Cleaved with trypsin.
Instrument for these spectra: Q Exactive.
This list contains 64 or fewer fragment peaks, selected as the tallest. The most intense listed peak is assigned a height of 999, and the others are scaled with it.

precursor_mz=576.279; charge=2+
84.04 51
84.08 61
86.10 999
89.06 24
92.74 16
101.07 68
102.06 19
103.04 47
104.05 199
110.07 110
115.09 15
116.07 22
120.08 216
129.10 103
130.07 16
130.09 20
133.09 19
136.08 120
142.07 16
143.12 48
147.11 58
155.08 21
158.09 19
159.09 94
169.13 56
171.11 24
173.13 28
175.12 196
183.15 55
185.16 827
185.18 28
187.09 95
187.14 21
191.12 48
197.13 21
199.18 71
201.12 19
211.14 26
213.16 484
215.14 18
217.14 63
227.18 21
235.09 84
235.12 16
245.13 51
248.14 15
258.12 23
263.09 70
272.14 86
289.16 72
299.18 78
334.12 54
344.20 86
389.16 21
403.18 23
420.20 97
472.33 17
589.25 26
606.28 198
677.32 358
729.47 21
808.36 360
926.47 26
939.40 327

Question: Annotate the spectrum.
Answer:
m/z 175.12: y(1) +R
m/z 289.16: y(2) +N
m/z 420.20: y(3) +M
m/z 606.28: y(4) +W
m/z 677.32: y(5) +A
m/z 808.36: y(6) +M
m/z 939.40: y(7) +M
m/z 213.16: b(2) +VL
m/z 344.20: b(3) +M
m/z 158.09: y(1)-NH3
m/z 272.14: y(2)-NH3
m/z 403.18: y(3)-NH3
m/z 589.25: y(4)-NH3
m/z 185.16: a(2)
m/z 217.14: internal LM-CO
m/z 235.09: internal MM-CO
m/z 245.13: internal LM
m/z 258.12: internal AW
m/z 263.09: internal MM
m/z 334.12: internal MMA
m/z 389.16: internal MAW
m/z 86.10: imm(L/I)
m/z 104.05: imm(M)
m/z 159.09: imm(W)

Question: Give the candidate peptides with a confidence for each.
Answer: VLMMAWMNR
Chance of being right: 0.99
Alternatives: none

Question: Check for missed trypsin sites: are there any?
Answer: Zero missed sites.

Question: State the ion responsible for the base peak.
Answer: m/z: 86.10 | Ion: imm(L/I) | Description: the immonium ion of leucine or isoleucine

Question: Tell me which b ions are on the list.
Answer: b2 and b3.